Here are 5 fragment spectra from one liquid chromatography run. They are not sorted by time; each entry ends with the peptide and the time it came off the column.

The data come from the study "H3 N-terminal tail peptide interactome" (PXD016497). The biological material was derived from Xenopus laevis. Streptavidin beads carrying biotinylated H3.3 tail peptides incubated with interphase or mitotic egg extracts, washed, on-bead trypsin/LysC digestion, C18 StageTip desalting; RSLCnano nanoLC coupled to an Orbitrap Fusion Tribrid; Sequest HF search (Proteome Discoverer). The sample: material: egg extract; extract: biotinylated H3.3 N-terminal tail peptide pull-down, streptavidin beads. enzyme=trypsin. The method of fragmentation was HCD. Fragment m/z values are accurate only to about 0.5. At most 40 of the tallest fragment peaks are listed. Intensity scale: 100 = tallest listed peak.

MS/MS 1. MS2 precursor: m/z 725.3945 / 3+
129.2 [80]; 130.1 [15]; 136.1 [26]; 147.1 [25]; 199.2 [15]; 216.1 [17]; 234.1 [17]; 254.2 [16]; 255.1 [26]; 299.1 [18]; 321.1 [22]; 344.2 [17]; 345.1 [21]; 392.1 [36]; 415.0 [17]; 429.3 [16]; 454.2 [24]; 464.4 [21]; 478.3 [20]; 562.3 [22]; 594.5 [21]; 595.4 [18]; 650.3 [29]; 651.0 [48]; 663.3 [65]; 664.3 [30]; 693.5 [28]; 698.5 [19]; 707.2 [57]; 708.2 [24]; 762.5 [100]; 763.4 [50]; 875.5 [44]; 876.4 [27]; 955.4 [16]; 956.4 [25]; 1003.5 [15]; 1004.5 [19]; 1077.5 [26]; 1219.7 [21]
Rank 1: SKKPSSGPSVSEQIVTAVSASK
Probability correct: 99%
Annotated peaks: 147.1 y1 +K, 234.1 y2 +S, 392.1 y4 +SA, 562.3 y6 +AV, 663.3 y7 +T, 762.5 y8 +V, 875.5 y9 +I, 1003.5 y10 +Q, 1219.7 y12 +SE, 216.1 b2 +SK, 344.2 b3 +K, 955.4 b10, 478.3 b10(2+), 650.3 b13(2+) +SEQ, 707.2 b14(2+) +I, 129.2 y1-18, 199.2 b2-17, 664.3 y7 13C, 763.4 y8 13C, 876.4 y9 13C
tR = 29.1 min

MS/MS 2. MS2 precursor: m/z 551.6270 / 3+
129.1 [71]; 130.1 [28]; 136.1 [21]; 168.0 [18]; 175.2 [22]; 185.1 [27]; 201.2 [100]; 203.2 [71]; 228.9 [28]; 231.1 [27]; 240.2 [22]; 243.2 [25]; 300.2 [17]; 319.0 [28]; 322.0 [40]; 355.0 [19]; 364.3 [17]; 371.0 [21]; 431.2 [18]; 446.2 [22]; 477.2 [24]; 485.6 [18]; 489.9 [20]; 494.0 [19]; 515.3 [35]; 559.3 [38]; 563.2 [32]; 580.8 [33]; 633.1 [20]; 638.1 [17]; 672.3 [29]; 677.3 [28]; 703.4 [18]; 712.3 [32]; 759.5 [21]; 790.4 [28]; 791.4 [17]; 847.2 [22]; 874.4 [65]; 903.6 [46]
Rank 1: TEFDEKLLNQIFR
Probability correct: 99%
Annotated peaks: 175.2 y1 +R, 322.0 y2 +F, 563.2 y4 +QI, 677.3 y5 +N, 790.4 y6 +L, 903.6 y7 +L, 580.8 y9(2+) +EK, 712.3 y11(2+) +FD, 231.1 b2 +TE, 203.2 a2, 791.4 y6 13C
tR = 78.6 min

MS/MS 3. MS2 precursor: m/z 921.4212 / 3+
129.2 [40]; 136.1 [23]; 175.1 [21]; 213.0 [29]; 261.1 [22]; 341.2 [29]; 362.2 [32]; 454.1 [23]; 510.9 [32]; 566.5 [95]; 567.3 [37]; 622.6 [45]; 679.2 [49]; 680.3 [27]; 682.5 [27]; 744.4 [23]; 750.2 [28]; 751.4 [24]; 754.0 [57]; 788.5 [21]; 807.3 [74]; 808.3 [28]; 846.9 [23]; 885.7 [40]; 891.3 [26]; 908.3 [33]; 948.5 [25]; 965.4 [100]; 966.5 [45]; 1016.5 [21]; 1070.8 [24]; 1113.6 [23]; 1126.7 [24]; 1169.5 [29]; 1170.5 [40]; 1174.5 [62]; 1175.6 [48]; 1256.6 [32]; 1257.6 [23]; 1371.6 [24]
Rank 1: [Gln->pyro-Glu]-QLPDKWQHDLFDSGFGTGAGMETGGK
Probability correct: 99%
Annotated peaks: 261.1 y3 +GGK, 362.2 y4 +T, 679.2 y7 +GME, 750.2 y8 +A, 807.3 y9 +G, 908.3 y10 +T, 965.4 y11 +G, 1169.5 y13 +GF, 1256.6 y14 +S, 1371.6 y15 +D, 846.9 y24(3+), 1016.5 b8, 566.5 b9(2+) +D, 754.0 b12(2+) +LFD, 1070.8 b20(2+), 948.5 y11-17, 1113.6 b9-18, 788.5 b13-18(2+), 680.3 y7 13C, 808.3 y9 13C, 966.5 y11 13C, 1257.6 y14 13C
tR = 86.3 min

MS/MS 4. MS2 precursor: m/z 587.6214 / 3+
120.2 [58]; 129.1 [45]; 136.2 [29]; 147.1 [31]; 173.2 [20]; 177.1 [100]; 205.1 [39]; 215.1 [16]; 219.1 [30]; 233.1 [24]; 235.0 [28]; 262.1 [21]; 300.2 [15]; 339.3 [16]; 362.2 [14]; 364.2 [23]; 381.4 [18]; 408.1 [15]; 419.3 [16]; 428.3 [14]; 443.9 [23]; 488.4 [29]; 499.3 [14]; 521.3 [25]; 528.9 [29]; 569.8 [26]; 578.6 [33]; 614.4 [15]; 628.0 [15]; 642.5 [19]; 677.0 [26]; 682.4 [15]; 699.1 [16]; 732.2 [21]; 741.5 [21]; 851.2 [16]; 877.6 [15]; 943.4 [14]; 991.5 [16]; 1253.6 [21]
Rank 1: GFGFVDFSTAEDAKAAK
Probability correct: 99%
Annotated peaks: 147.1 y1 +K, 488.4 y5, 991.5 y10, 569.8 y11(2+) +F, 1253.6 y12 +D, 677.0 y13(2+) +V, 205.1 b2 +GF, 262.1 b3 +G, 129.1 y1-18, 443.9 y9-18(2+), 741.5 y14-18(2+), 177.1 a2, 120.2 immonium F
tR = 57.9 min

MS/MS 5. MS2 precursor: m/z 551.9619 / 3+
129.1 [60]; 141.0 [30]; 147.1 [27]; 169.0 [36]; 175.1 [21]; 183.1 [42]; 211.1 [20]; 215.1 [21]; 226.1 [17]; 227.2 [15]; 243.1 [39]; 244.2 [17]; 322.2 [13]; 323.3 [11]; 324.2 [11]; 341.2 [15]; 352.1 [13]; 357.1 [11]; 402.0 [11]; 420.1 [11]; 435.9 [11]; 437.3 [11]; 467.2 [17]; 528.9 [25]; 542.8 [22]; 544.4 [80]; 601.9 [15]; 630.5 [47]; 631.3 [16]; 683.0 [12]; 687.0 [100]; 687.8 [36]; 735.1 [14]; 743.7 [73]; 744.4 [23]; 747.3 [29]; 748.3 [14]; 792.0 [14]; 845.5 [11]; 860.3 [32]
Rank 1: APLLGDGPRPFNQSGK
Probability correct: 99%
Annotated peaks: 147.1 y1 +K, 467.2 y8(2+), 544.4 y10(2+) +GP, 601.9 y11(2+) +D, 630.5 y12(2+) +G, 687.0 y13(2+) +L, 743.7 y14(2+) +L, 792.0 y15(2+) +P, 169.0 b2 +AP, 129.1 y1-18, 141.0 a2
tR = 35.5 min